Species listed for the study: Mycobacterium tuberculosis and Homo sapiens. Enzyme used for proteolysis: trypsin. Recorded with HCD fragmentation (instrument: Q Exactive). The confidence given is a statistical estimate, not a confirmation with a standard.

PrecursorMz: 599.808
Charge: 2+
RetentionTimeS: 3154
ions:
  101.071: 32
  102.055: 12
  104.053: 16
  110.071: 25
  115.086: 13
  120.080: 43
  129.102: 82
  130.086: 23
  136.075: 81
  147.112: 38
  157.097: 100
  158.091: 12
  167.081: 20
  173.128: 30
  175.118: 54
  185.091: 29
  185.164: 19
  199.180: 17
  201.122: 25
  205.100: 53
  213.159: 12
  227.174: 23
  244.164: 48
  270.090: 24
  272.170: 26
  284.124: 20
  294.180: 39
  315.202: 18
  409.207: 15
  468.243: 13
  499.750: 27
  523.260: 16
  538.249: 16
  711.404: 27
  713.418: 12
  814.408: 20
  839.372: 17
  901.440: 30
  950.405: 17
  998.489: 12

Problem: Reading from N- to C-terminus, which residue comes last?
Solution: Residue: lysine (K).

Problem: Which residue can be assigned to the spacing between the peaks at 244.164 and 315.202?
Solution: Observed 71.038, residue mass 71.037, matched to alanine (A).

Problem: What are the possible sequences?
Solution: LSPSCPDALAPK
Conf.: 99%

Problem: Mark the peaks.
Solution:
129.102  y1-H2O
130.086  y1-NH3
147.112  y1
173.128  a2
201.122  b2
244.164  y2
284.124  PDA internal
315.202  y3
468.243  PDALA internal
499.750  y10(2+)
711.404  y7
814.408  y8
901.440  y9
998.489  y10

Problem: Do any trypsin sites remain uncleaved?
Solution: No, none.